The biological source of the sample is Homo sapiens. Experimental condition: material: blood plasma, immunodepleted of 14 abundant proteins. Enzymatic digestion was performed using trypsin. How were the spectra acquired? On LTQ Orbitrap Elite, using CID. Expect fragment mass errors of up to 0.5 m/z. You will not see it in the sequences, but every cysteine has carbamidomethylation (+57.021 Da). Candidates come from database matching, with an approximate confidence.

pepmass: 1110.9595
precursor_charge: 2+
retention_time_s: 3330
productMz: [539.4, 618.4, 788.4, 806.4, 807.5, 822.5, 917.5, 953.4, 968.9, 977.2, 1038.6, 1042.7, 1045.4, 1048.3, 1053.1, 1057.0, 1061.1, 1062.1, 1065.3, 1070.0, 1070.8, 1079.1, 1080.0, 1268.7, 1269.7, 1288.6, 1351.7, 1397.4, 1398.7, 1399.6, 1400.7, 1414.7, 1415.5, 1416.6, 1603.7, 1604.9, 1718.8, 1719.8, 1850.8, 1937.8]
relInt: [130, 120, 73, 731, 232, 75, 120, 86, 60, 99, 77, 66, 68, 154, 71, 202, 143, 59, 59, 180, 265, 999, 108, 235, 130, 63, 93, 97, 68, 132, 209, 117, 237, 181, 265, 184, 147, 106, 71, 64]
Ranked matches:
  MHSM[Oxidation]N[Deamidated]GFMYGNQPGLTMCK 70%
  M[Oxidation]HSMN[Deamidated]GFMYGNQPGLTMCK 15%
  MH[Oxidation]SMN[Deamidated]GFMYGNQPGLTMCK 10%
Protein's organism: Homo sapiens
Measured neutral mass: 2219.904 Da
Peak annotations (first sequence):
- 539.4: y4
- 618.4: b5
- 788.4: y7-H2O
- 806.4: y7
- 807.5: y7 isotope
- 917.5: y8-NH3
- 953.4: b8
- 977.2: y17++
- 1045.4: y18++
- 1268.7: y11
- 1269.7: y11 isotope
- 1398.7: b12-NH3
- 1399.6: y12
- 1415.5: b12
- 1416.6: b12 isotope
- 1603.7: y14
- 1604.9: y14 isotope
- 1718.8: y15
- 1719.8: y15 isotope